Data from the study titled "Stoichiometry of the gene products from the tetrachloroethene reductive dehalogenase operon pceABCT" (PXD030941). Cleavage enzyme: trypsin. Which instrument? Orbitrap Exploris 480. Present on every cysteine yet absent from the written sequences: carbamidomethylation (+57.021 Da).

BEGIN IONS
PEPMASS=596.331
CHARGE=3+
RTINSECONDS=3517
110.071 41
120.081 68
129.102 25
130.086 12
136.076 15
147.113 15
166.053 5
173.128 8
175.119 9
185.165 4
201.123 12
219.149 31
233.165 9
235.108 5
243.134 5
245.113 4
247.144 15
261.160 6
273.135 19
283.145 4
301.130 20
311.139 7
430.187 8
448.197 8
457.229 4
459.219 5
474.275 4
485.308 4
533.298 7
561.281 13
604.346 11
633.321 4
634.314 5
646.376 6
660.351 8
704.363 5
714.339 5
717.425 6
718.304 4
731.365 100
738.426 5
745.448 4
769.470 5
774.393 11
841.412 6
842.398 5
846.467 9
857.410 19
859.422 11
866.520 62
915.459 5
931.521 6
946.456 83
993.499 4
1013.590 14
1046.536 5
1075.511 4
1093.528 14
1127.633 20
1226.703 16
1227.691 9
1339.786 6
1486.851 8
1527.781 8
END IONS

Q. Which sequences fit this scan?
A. HYFIVNFPQRPGALK
Assignment confidence: secure
Other candidates: none

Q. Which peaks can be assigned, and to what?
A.
- imm H, 110.071
- imm F, 120.081
- y1-18, 129.102
- y1-17, 130.086
- imm Y, 136.076
- y1, 147.113
- int(FI-28), 233.165
- int(FI), 261.160
- a2, 273.135
- int(YF-28), 283.145
- b2, 301.130
- int(YF), 311.139
- b3-18, 430.187
- b3, 448.197
- y5, 485.308
- b4, 561.281
- b5, 660.351
- y7, 769.470
- b6, 774.393
- y8, 866.520
- y9, 1013.590
- y10, 1127.633
- y11, 1226.703
- y12, 1339.786
- y13, 1486.851
- b13, 1527.781

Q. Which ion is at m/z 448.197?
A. Ion b3 is the peak at m/z 448.197: the first 3 residues (HYF), charge 1+.

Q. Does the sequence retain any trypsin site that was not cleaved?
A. The peptide contains none.

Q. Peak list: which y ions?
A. y1, y5, y7, y8, y9, y10, y11, y12 and y13.